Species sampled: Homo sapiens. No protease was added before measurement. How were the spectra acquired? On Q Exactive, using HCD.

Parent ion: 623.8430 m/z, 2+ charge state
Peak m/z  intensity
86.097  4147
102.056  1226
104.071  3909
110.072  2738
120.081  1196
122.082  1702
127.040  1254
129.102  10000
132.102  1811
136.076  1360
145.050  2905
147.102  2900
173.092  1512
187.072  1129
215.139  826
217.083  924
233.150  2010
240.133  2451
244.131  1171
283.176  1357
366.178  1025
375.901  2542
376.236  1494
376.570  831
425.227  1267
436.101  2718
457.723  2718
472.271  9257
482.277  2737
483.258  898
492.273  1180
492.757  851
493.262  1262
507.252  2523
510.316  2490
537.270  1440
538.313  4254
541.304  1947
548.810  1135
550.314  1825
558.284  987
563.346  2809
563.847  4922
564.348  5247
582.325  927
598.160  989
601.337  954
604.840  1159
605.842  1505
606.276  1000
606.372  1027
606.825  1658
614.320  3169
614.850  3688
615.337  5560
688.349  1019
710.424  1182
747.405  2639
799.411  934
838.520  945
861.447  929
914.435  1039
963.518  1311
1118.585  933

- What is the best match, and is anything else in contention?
  KEKNPIKENF
Reliability: 99%
Alternative assignments: n/a

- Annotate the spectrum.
  immonium L/I: 86.097
immonium E: 102.056
immonium F: 120.081
b2-18: 240.133
b4-18: 482.277
b4-17: 483.258
y4: 537.270
b9^2: 541.304
internal PIKEN: 582.325
b6: 710.424
y6: 747.405
b7: 838.520
y7: 861.447
y9: 1118.585